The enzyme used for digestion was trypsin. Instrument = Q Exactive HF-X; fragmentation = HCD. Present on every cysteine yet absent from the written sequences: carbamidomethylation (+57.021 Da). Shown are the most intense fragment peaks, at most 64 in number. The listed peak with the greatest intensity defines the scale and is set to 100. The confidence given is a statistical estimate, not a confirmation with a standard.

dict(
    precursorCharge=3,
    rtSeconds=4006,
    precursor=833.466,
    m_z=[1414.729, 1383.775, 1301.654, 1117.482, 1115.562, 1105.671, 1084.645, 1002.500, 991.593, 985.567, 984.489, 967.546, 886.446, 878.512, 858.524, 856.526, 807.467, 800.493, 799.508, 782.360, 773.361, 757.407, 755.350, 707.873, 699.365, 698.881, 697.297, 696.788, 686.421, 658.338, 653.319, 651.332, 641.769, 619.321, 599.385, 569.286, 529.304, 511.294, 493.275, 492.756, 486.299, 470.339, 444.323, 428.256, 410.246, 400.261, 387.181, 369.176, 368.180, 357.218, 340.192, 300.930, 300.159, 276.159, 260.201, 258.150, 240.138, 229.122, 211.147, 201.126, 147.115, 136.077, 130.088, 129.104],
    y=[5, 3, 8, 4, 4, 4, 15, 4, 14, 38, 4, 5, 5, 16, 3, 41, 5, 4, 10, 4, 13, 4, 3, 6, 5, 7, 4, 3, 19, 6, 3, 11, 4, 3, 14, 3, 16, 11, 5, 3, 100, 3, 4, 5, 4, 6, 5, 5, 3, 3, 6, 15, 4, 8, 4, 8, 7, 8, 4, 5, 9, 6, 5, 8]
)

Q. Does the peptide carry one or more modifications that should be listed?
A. No modification to report.

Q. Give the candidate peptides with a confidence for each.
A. EKVATPGMTSIADLVEGLSIPIEK
Chance of being right: 99%

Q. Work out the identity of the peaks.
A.
- y(4), 486.299
- y(8), 856.526
- y(9), 985.567
- y(6), 686.421
- b(5), 529.304
- y(10), 1084.645
- y(5), 599.385
- b(13)^2+, 651.332
- b(5)-18, 511.294
- y(7), 799.508
- y(1), 147.115
- b(2), 258.150
- y(1)-18, 129.104
- y(2), 276.159
- b(13), 1301.654
- internal DL, 229.122
- b(2)-18, 240.138
- b(14)-18^2+, 698.881
- b(14)^2+, 707.873
- b(3)-17, 340.192
- y(7)^2+, 400.261
- b(14)-17^2+, 699.365
- b(4), 428.256
- b(14), 1414.729
- y(9)-18, 967.546
- y(1)-17, 130.088
- internal SI, 201.126
- b(15)^2+, 757.407
- b(10), 1002.500
- internal IP, 211.147
- internal IAD, 300.159
- b(4)-18, 410.246
- b(10)-18, 984.489
- b(3), 357.218
- y(13), 1383.775
- b(10)-18^2+, 492.756

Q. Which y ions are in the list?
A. y1, y2, y4, y5, y6, y7, y8, y9, y10 and y13.

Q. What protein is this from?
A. Proline--tRNA ligase (proS, A0A2X0R1A9, Brochothrix thermosphacta), residues 253 to 276.